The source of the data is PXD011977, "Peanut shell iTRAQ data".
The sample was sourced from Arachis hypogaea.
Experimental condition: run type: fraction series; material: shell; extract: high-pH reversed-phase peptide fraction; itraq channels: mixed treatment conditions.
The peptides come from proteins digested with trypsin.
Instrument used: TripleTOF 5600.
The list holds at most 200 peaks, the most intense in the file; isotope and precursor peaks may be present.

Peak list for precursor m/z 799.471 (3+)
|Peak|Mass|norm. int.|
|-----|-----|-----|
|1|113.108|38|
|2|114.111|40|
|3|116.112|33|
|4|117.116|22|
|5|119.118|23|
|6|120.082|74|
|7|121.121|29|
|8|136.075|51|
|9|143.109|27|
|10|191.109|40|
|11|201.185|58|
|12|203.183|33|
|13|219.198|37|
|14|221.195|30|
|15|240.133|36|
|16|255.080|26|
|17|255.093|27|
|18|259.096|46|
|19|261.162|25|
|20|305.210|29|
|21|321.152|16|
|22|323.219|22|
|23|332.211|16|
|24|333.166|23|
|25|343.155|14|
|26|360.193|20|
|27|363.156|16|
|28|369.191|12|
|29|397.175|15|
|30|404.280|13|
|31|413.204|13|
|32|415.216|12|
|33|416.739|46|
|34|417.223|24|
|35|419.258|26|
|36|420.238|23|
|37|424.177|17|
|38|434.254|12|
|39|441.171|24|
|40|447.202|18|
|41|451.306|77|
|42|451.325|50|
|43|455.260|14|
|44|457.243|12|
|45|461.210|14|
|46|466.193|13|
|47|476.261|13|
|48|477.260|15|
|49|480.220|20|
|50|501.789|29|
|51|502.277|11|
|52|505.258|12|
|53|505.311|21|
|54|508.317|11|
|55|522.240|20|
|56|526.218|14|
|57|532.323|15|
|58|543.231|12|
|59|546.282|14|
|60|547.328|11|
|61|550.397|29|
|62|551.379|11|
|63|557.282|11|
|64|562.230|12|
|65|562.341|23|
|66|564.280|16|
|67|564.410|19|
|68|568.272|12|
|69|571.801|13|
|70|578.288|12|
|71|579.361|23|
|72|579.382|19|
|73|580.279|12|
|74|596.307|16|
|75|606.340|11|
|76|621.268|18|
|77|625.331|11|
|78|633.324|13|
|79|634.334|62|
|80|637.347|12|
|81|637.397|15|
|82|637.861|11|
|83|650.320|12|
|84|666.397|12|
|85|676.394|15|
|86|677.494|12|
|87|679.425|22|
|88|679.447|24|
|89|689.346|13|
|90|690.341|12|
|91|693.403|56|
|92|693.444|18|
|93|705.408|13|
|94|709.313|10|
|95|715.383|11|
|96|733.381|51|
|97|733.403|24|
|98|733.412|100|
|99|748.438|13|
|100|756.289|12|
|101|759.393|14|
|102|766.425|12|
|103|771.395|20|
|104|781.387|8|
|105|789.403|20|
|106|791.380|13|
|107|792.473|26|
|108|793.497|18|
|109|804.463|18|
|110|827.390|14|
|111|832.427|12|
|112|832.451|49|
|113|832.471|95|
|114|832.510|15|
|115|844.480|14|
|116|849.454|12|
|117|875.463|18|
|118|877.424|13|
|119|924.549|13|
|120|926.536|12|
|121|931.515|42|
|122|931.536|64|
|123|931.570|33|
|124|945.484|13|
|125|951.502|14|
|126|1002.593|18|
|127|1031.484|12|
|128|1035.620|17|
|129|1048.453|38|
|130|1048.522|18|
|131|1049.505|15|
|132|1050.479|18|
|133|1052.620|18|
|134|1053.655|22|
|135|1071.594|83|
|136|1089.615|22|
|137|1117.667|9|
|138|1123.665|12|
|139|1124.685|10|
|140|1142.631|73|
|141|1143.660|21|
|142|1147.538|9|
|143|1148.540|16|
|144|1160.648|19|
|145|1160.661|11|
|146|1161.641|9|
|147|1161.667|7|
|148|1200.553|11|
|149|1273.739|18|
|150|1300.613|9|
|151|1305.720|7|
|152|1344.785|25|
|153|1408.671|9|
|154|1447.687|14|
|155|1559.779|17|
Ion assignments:
y1 +K[iTRAQ8plex]: 451.33
y2 +Q: 579.38
y4 +VN: 792.47
y6 +FL: 1052.62
y7 +A: 1123.67
y7++: 562.34
y13++: 832.51
b1 +[iTRAQ8plex]-E: 434.25
b3 +AE: 634.33
b4 +V: 733.40
b5 +V: 832.47
b6 +V: 931.54
b7 +A: 1002.59
b8 +S: 1089.62
b9 +A: 1160.65
b10 +L: 1273.74
b11 +A: 1344.79
y3-NH3: 676.39
y6-NH3: 1035.62
b4-H2O: 715.38
b8-H2O: 1071.59
b9-H2O: 1142.63
a3: 606.34
a4: 705.41
internal LVNQ: 455.26
reporter ion: 113.11
reporter ion: 114.11
reporter ion: 116.11
reporter ion: 117.12
reporter ion: 119.12
reporter ion: 121.12
Possible sequences: {"[iTRAQ8plex]-EAEVVVASALAFLVNQK[iTRAQ8plex]": 0.99}
Modified residues: an iTRAQ 8-plex tag on the N-terminus and an iTRAQ 8-plex tag on K17
Molecular formula: C95[13C]14H182N26[15N]2O31
Bond coverage: 13 of 16
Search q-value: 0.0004
From protein: Alpha-mannosidase (Ahy_A06g029472, A0A445CTD6)
Residues: 436-452
Organism: Arachis hypogaea
Order taken from the database: A2-E3, F12-L13, V14-N15